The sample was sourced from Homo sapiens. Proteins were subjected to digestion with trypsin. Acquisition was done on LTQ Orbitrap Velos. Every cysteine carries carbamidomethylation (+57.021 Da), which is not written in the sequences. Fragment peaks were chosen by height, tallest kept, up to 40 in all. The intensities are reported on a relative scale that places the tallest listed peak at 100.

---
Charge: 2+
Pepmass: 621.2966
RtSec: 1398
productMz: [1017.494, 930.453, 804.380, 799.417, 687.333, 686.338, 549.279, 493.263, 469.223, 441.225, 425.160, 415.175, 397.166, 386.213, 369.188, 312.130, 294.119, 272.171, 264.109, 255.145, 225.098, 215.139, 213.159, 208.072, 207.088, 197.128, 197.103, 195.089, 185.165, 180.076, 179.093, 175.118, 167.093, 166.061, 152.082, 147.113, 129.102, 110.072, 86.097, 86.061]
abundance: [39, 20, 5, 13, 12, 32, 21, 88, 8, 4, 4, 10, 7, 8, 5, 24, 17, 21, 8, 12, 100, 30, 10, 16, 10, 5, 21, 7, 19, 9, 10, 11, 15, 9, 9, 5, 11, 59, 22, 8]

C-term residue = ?
That is arginine (R).

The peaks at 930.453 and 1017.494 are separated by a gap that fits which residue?
Gap of 87.041 observed, consistent with residue mass 87.032 for serine (S).

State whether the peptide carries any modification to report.
No reportable modification.

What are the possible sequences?
SHSMIHYNPR
Chance of being right: 99%

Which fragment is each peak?
225.098 -> b2, 110.072 -> Imm-H, 1017.494 -> y8, 686.338 -> y5, 312.130 -> b3, 86.097 -> Imm-L/I, 272.171 -> y2, 549.279 -> y4, 197.103 -> a2, 930.453 -> y7, 294.119 -> b3-H2O, 799.417 -> y6, 255.145 -> y2-NH3, 175.118 -> y1, 415.175 -> internal HYN, 207.088 -> b2-H2O, 469.223 -> internal HSMI, 386.213 -> y3, 369.188 -> y3-NH3, 425.160 -> b4-H2O

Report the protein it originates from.
Olfactomedin-like protein 1 (OLFML1, Q6UWY5), residues 367 to 376.